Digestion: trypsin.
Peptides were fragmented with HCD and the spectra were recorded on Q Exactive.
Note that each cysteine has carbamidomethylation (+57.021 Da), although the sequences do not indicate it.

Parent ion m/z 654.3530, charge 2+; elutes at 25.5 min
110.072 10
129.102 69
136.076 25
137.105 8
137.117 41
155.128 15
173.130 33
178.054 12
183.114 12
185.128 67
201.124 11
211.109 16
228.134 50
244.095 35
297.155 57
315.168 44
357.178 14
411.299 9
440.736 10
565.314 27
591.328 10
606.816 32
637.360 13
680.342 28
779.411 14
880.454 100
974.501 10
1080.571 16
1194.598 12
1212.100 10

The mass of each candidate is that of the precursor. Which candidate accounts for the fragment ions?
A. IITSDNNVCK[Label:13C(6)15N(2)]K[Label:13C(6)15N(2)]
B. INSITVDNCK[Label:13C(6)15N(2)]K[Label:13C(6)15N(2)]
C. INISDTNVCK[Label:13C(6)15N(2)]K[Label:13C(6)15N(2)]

Best fit: B
Matched ions (b and y): 2 for A, 10 for B and 6 for C.

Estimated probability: 99%
Peak assignments: 155.128 y1+, 565.314 y4+, 680.342 y5+, 779.411 y6+, 880.454 y7+, 440.736 y7++, 1080.571 y9+, 1194.598 y10+, 228.134 b2+, 315.168 b3+, 137.117 y1-H2O+, 211.109 b2-NH3+, 297.155 b3-H2O+, 173.130 int(SI-CO), 183.114 int(SI-H2O), 201.124 int(SI)